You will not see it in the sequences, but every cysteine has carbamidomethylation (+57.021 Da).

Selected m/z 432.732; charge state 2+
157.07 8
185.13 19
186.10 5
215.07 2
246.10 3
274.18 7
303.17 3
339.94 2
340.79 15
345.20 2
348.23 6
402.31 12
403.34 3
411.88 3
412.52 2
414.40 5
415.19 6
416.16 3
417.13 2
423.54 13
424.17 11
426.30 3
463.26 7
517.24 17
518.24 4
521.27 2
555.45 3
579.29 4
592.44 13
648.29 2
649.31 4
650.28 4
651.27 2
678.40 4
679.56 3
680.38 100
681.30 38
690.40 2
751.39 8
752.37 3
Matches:
1. LAYDGAVR: almost certain, 99%
Chemical formula: C38H61N11O12 | Monoisotopic mass: 863.4501 Da | Bond coverage: 7 of 7 | Protein: glycerophosphodiester phosphodiesterase (KP509_08G056600, A0A8T2UE80) | Location: 426-433 | Residues the ladder does not order: none
Assigned peaks: a2 or y1-18 157.07 | b2 185.13 | y2 274.18 | y6^2 340.79 | y3 345.20 | b3 348.23 | y4 402.31 | y4 iso1 403.34 | prec-18^2 423.54 | b4 463.26 | y5 517.24 | y5 iso1 518.24 | y6 680.38 | y6 iso1 681.30 | b7 690.40 | y7 751.39 | y7 iso1 752.37

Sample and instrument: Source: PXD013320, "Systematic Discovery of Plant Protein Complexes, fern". Source organism: Ceratopteris richardii. The sample: run type: fraction series; material: frond extract; extract: native extract, size exclusion chromatography. The digestion used trypsin. Data acquired on Orbitrap Fusion. Fragment masses are of low resolution, good to about 0.5 m/z.